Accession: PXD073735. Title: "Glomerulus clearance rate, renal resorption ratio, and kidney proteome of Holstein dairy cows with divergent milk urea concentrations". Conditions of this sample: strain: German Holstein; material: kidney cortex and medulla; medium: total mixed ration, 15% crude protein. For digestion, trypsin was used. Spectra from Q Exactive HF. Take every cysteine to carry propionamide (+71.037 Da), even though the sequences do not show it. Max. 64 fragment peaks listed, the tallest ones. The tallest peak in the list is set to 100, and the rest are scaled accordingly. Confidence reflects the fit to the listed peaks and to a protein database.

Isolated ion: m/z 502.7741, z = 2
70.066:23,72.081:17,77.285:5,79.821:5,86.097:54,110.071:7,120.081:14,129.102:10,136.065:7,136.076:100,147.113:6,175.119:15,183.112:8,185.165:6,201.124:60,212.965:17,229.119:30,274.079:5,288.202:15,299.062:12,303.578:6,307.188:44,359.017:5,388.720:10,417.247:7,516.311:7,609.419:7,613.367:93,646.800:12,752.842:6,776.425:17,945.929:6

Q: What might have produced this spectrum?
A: DLYPVELR (very high)

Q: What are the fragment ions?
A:
m/z 175.119: y1
m/z 288.202: y2
m/z 417.247: y3
m/z 516.311: y4
m/z 613.367: y5
m/z 307.188: y5++
m/z 776.425: y6
m/z 388.720: y6++
m/z 229.119: b2
m/z 201.124: a2
m/z 70.066: imm. P
m/z 72.081: imm. V
m/z 86.097: imm. L/I
m/z 136.076: imm. Y

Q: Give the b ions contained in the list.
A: b2.

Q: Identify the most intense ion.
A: m/z 136.076 is labelled imm. Y, which refers to the immonium ion of tyrosine.